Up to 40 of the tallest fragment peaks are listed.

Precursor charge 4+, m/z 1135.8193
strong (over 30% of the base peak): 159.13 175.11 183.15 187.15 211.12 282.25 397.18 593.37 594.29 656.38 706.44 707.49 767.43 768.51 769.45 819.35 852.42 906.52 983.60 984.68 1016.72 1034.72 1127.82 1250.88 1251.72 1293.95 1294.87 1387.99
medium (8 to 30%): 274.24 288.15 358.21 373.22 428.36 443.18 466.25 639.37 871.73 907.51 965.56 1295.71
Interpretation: GKLEDLLTIPLADSSLTWSPEEIHEEVDNNC(+57.02)QSILGYVVR
P(correct): 90%
Mods: carbamidomethylation on C31; Elemental formula: C199H315N51O68S; Theoretical neutral mass: 4539.2479 Da; Cleavages seen: 15 of 39; Protein match: Malate synthase G (glcB, I7FMS9); Species: Mycolicibacterium smegmatis; Precursor neutral mass: 4539.248 Da; Order taken from the database: G1-E4, D5-L6, T8-I9, P10-W18, P20-I23, H24-E25, E26-C31, S33-I34, G36-Y37
What each peak is: 159.13 -> immonium W; 175.11 -> y1; 187.15 -> y3++; 274.24 -> y2; 373.22 -> y3; 428.36 -> b4; 593.37 -> y5; 639.37 -> b6-NH3; 656.38 -> b6; 706.44 -> y6; 707.49 -> y6 13C; 769.45 -> b7; 819.35 -> y7 or y14++; 906.52 -> y8; 907.51 -> y8 13C; 965.56 -> b9-H2O; 983.60 -> b9; 984.68 -> b9 13C; 1016.72 -> y17++; 1034.72 -> y9; 1250.88 -> y21++; 1293.95 -> y22++; 1387.99 -> b25++

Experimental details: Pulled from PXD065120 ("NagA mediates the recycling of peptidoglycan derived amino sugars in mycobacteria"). The sample was taken from Mycolicibacterium smegmatis. Enzyme used for proteolysis: trypsin. Instrument = Orbitrap Fusion. MS2 resolution: low (0.5 m/z tolerance).